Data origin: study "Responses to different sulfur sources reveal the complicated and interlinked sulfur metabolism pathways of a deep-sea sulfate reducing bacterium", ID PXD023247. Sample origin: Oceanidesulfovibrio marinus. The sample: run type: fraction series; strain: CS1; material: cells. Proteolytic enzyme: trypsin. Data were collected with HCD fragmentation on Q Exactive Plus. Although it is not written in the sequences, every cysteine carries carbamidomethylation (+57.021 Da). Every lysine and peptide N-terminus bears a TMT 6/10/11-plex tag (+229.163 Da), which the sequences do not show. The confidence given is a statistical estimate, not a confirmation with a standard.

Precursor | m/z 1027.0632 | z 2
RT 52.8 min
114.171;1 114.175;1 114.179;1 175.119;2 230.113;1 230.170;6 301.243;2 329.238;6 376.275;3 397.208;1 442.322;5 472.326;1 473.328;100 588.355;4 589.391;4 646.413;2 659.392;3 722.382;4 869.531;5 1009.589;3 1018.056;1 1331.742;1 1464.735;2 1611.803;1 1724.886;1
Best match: VLFGPVSISSDYSPISR (0.90)
Molecular formula: C91[13C]4H150N21[15N]O28
Mass error: +1.2 ppm
Matched intensity: 23%
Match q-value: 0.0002
Residues the ladder does not order: P5-D11, Y12-S16
Matched peaks: {"329.238": "b1", "230.170": "intact tag", "442.322": "b2", "722.382": "y6", "589.391": "b3", "646.413": "b4", "301.243": "a1", "1464.735": "y14", "175.119": "y1", "1611.803": "y15", "1724.886": "y16", "1331.742": "b11", "1018.056": "precursor-H2O++"}